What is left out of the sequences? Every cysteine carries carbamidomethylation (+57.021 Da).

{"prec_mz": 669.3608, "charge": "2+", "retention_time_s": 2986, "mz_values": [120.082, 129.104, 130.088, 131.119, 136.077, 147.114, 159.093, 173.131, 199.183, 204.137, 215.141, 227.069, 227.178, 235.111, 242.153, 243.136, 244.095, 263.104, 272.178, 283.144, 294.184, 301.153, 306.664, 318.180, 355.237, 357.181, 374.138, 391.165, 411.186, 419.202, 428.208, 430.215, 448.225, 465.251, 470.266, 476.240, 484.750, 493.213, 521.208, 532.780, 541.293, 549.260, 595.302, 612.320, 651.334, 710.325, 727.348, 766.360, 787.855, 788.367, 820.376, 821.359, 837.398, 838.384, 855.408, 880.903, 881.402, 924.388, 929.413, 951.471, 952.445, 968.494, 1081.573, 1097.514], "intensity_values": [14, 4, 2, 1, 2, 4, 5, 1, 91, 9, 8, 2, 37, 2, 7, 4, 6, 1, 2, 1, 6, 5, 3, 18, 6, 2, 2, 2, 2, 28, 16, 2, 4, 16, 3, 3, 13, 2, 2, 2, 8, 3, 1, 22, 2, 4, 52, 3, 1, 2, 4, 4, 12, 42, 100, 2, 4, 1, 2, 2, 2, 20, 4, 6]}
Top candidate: QKLLQDFFNGK
Reliability: probable
PTMs: none | Molecular formula: C62H96N16O17 | Theoretical neutral mass: 1336.7139 Da | Bonds covered: 9 of 10 | Precursor neutral mass: 1336.707 Da
Matched peaks: 120.082 = imm F, 129.104 = y1-H2O, 130.088 = y1-NH3, 147.114 = y1, 199.183 = int LL-CO, 204.137 = y2, 227.178 = int LL, 235.111 = int DF-CO, 242.153 = int LQ, 244.095 = int QD, 263.104 = int DF, 301.153 = y3-NH3, 306.664 = y5²⁺, 318.180 = y3, 355.237 = int LLQ, 357.181 = int LQD, 391.165 = int QDF, 419.202 = y7-H2O²⁺, 428.208 = y7²⁺, 448.225 = y4-NH3, 465.251 = y4, 470.266 = int LLQD, 476.240 = y8-NH3²⁺, 484.750 = y8²⁺, 532.780 = y9-NH3²⁺, 541.293 = y9²⁺, 612.320 = y5, 710.325 = y6-NH3, 727.348 = y6, 837.398 = y7-H2O, 838.384 = y7-NH3, 855.408 = y7, 951.471 = y8-NH3, 968.494 = y8, 1081.573 = y9

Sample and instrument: Material from Homo sapiens was analysed. Fragmentation method: HCD.